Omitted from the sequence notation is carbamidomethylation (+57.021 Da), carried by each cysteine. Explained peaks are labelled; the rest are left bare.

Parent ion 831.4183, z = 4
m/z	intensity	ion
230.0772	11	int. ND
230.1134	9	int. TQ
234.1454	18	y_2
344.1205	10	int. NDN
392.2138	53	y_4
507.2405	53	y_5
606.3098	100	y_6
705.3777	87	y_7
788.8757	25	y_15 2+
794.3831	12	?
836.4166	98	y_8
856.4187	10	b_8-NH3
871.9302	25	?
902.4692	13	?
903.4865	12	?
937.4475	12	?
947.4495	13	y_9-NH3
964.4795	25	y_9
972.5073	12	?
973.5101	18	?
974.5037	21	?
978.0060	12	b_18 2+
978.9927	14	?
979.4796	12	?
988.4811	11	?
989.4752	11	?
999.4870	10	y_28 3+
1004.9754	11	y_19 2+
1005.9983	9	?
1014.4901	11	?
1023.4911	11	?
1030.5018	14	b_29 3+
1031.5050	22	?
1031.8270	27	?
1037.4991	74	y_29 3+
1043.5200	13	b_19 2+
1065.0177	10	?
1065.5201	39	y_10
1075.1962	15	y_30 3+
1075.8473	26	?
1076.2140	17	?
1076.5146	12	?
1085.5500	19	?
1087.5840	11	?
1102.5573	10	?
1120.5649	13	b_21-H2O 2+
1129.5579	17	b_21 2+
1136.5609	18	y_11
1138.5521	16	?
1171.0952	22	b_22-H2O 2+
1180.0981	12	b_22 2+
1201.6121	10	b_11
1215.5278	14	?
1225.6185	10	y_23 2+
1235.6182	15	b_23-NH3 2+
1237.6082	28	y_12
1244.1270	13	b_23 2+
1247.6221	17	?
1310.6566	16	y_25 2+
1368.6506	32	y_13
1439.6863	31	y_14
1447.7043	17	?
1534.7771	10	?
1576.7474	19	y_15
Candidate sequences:
1. VINDNFGIKEALMTTVHAMTATQMVVDGTSK (0.99)
Elemental formula: C142H236N38O47S3 | Calculated monoisotopic mass: 3321.6407 Da | Error: +1.0 ppm | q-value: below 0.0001 | Protein match: Glyceraldehyde-3-phosphate dehydrogenase (GAP, D7FSU9) | Location: 205-235 | Stretches of unproven order: D4-F6, G7-I8, K9-A11, M13-V16, G28-T29, S30-K31

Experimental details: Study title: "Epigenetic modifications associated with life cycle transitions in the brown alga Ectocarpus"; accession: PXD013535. The analysed material came from Ectocarpus siliculosus. Sample details: strain: Ec32; material: histones from isolated nuclei; extract: acid-extracted histones, SDS-PAGE gel band, protease digest. Proteins were proteolysed with trypsin. Instrument and fragmentation method: Q Exactive HF-X, HCD.